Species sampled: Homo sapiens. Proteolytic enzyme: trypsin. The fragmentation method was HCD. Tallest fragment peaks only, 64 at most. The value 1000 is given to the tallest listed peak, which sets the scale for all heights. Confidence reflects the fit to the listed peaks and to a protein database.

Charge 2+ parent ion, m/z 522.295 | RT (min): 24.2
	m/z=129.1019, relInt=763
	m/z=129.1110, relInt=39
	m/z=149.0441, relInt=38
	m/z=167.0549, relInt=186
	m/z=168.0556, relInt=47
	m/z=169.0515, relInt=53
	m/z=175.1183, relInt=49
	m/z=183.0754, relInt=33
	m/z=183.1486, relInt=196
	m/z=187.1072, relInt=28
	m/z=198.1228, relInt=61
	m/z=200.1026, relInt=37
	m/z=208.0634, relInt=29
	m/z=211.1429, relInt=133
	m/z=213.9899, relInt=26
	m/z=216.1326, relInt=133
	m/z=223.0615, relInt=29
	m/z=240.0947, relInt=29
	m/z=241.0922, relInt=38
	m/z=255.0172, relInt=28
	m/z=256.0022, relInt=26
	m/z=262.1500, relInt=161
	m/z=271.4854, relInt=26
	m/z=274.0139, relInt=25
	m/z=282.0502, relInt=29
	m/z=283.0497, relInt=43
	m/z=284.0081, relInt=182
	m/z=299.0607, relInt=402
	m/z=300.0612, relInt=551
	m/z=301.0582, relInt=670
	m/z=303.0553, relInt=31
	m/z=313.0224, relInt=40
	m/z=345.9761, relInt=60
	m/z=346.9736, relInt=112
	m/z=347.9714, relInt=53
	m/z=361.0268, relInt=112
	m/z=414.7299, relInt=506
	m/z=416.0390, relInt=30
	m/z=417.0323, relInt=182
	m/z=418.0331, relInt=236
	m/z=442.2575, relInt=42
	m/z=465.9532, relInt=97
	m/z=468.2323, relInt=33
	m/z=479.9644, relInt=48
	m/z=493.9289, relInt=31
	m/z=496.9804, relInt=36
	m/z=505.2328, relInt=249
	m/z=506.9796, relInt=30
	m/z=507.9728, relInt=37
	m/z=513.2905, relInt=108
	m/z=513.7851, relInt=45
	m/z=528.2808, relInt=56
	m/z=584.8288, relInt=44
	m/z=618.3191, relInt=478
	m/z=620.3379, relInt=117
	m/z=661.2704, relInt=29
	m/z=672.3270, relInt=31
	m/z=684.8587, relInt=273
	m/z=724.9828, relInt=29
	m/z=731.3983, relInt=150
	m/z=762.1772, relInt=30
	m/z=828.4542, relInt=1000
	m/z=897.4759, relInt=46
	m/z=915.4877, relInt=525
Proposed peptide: KSPIINESR
Conf.: 0.99
PTMs: none
Elemental formula: C44H78N14O15
Calculated monoisotopic mass: 1042.5771 Da
Protein: Serine/threonine-protein kinase PRP4 homolog (PRP4K, Q13523)
Position in protein: 276-284
Organism: Homo sapiens
Observed mass: 1042.575 Da
Marked peaks: y7 at 828.45 | y8 at 915.49 | y7²⁺ at 414.73 | y5 at 618.32 | y4 at 505.23 | y2 at 262.15 | y6 at 731.40 | b2 at 216.13 | prec-H2O²⁺ at 513.29 | b2-H2O at 198.12 | y1 at 175.12 | y8-H2O at 897.48 | prec-NH3²⁺ at 513.79